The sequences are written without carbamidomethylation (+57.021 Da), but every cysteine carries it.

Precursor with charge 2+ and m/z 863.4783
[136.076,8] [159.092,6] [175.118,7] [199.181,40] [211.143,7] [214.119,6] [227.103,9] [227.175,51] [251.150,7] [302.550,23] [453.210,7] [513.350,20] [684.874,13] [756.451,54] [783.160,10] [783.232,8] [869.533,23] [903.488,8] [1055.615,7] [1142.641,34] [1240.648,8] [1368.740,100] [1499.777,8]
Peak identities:
513.350,y4
756.451,y6 +GW
869.533,y7 +I
1055.615,y8 +W
1142.641,y9 +S
1368.740,y11 +PE
684.874,y11^2
1499.777,y12 +M
227.175,b2 +IL
199.181,a2
211.143,internal-PL
227.103,internal-PE
159.092,immonium W
Best hit: ILMPESWIGWPLRK
Probability correct: 99%
PTMs: none; Molecular formula: C83H128N20O18S; Theoretical neutral mass: 1724.9436 Da; Share of listed intensity explained: 80%; Backbone bonds with an ion: 7 of 13; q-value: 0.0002; Order not shown by the fragments: P4-E5, G9-W10, P11-K14

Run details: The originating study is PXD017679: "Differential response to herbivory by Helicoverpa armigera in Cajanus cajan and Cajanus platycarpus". organism=Cajanus cajan. Recorded for this sample: material: leaf. Peptides were generated by digestion with trypsin. MS instrument: Q Exactive HF.